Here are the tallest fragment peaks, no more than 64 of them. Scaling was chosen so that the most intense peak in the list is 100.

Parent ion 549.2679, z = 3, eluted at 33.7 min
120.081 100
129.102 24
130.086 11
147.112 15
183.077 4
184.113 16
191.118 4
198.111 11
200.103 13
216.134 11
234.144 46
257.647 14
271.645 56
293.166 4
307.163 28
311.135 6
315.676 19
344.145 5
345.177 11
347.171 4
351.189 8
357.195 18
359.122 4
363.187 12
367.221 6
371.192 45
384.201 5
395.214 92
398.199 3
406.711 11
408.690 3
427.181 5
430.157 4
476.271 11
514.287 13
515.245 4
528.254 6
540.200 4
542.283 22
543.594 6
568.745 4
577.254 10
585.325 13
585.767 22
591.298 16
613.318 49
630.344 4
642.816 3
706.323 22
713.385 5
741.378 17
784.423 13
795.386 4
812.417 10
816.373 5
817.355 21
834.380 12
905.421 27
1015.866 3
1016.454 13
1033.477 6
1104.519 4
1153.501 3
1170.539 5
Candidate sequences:
* RTHFAQAQDDLESK [very strong]
Modified residues: none
Elemental formula: C69H108N22O25
Monoisotopic mass: 1644.7856 Da
Backbone bonds with an ion: 11 of 13
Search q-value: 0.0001
Source protein: Chloride channel protein (AXG93_2727s1170, A0A176VDF4)
Location: 955-968
Species: Marchantia polymorpha
Neutral mass: 1644.782 Da
Order not shown by the fragments: R1-H3
Peak identities:
mz,ion
147.112,y1
234.144,y2
363.187,y3
476.271,y4
591.298,y5
706.323,y6
834.380,y7
905.421,y8
1033.477,y9
1104.519,y10
395.214,b3
198.111,b3^2+
542.283,b4
271.645,b4^2+
613.318,b5
307.163,b5^2+
741.378,b6
371.192,b6^2+
812.417,b7
406.711,b7^2+
528.254,b9^2+
585.767,b10^2+
129.102,y1-H2O
130.086,y1-NH3
216.134,y2-H2O
345.177,y3-H2O
816.373,y7-H2O
817.355,y7-NH3
408.690,y7-H2O^2+
1016.454,y9-NH3
795.386,b7-NH3
398.199,b7-NH3^2+
1153.501,b10-NH3
577.254,b10-NH3^2+
367.221,a3
514.287,a4
585.325,a5
713.385,a6
784.423,a7
543.594,precursor-NH3^3+
200.103,int AQ
344.145,int DDL
347.171,int FAQ
359.122,int QDD
430.157,int AQDD
120.081,immonium F

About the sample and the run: Taxon: Marchantia polymorpha. The protease here was trypsin. The measurements used Orbitrap Exploris 480 as the mass spectrometer and HCD for fragmentation.